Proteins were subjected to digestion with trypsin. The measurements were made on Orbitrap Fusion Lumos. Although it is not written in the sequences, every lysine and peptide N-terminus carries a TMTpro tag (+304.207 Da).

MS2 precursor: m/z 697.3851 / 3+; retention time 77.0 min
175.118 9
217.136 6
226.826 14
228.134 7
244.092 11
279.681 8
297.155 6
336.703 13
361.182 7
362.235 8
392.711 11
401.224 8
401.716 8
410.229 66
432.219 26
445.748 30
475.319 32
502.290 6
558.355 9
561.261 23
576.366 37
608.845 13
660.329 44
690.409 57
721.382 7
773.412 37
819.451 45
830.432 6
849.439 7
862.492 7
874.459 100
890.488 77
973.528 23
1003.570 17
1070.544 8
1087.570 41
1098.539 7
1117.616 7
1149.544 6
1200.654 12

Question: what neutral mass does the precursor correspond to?
2089.133 Da, found by subtracting 1.00728 from the m/z and multiplying the difference by 3.

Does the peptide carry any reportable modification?
The answer is no.

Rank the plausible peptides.
GLTNEALNVTLVEAGER
Conf.: 99%

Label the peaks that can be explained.
175.118 [y1+ +R]; 361.182 [y3+ +GE]; 432.219 [y4+ +A]; 561.261 [y5+ +E]; 660.329 [y6+ +V]; 773.412 [y7+ +L]; 874.459 [y8+ +T]; 973.528 [y9+ +V]; 1087.570 [y10+ +N]; 1200.654 [y11+ +L]; 362.235 [b1+ +G]; 475.319 [b2+ +L]; 576.366 [b3+ +T]; 690.409 [b4+ +N]; 819.451 [b5+ +E]; 890.488 [b6+ +A]; 1003.570 [b7+ +L]; 1117.616 [b8+ +N]; 1070.544 [y10-NH3+]; 558.355 [b3-H2O+]; 862.492 [a6+]; 228.134 [LN internal]; 244.092 [NE internal]

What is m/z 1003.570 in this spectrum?
Peak m/z 1003.570 -> b7+: the first 7 residues (GLTNEAL), charge 1+.

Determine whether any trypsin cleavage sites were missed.
Zero.

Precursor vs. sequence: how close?
Calculated m/z 697.3853 implies an error of -0.2 ppm.